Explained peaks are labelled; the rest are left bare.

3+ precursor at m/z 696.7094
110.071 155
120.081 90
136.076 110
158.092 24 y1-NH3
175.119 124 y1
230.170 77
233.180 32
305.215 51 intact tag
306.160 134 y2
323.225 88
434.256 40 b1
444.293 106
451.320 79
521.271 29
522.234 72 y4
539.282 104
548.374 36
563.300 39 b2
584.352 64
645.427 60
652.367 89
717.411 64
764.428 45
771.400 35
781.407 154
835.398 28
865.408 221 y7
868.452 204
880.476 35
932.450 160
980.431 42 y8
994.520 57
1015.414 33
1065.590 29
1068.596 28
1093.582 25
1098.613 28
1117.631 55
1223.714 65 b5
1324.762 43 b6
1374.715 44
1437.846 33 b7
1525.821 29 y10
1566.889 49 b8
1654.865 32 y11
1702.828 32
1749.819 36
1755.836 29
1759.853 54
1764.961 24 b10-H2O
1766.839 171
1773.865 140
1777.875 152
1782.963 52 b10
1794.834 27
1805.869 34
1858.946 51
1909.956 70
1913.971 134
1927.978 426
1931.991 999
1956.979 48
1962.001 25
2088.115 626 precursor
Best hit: (tmtpro)-EELK(tmtpro)DTLESEMR
Confidence: high
Modifications: a TMTpro tag on the N-terminus and a TMTpro tag on K4 | Calculated monoisotopic mass: 2087.1066 Da | Intensity explained: 27% | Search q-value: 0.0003 | Protein: DnaJ heat shock protein family (Hsp40) member C13 (Dnajc13, A0A8I6AFJ7) | Location: 790-801 | Protein's organism: Rattus norvegicus

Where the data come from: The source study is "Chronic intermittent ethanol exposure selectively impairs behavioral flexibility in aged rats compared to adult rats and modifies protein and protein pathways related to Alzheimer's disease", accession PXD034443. Organism: Rattus norvegicus. The sample: material: hippocampus; time: young adult (8 weeks old at start); tmt mix: ethanol gavage and water gavage rats; fraction: 15. The digesting enzyme was trypsin. The mass spectrometer used for acquisition was Q Exactive HF.